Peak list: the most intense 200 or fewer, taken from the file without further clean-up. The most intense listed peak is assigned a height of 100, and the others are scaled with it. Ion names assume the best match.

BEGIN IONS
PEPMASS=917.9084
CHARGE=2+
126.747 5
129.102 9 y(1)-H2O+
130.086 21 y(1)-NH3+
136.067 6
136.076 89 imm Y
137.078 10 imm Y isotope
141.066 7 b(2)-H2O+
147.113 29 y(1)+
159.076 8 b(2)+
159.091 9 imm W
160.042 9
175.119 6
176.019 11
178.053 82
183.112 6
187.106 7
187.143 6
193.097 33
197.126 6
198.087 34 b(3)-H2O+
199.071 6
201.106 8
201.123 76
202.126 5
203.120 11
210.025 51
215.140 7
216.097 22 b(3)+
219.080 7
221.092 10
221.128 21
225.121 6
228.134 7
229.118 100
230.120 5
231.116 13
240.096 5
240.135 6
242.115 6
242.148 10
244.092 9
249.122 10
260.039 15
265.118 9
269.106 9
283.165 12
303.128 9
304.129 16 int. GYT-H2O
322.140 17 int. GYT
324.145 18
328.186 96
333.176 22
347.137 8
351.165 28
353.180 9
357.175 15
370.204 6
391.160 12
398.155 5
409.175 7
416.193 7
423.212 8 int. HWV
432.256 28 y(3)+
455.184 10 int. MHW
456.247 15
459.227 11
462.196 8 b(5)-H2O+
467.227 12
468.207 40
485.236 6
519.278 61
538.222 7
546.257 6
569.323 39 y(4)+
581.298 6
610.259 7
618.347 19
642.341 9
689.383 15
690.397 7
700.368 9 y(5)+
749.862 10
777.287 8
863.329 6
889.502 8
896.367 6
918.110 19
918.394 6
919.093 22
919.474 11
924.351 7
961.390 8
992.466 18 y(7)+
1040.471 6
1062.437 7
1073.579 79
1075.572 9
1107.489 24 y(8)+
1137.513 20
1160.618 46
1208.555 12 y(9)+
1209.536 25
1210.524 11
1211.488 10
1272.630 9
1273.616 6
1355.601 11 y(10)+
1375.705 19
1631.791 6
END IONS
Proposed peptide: ASGYTFTDYEMHWVK
Estimated confidence: 99%
Runners-up: n/a
Modifications: none; Elemental formula: C85H115N19O25S; Theoretical neutral mass: 1833.8032 Da; Precursor mass error: -0.5 ppm; Explained intensity: 23%; Bonds covered: 10 of 14; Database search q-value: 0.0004; Measured neutral mass: 1833.802 Da; Residues the ladder does not order: A1-S2, Y4-T5, Y9-E10, W13-V14

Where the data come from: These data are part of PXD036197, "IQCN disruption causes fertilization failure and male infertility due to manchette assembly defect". Derived from Mus musculus. Recorded for this sample: strain: C57BL/6J; material: testis; time: 8 weeks of age; extract: calmodulin immunoprecipitation eluate. Protease: trypsin. Mass spectrometer: Q Exactive HF. Charge deconvolution was applied to those fragments whose charge was readable.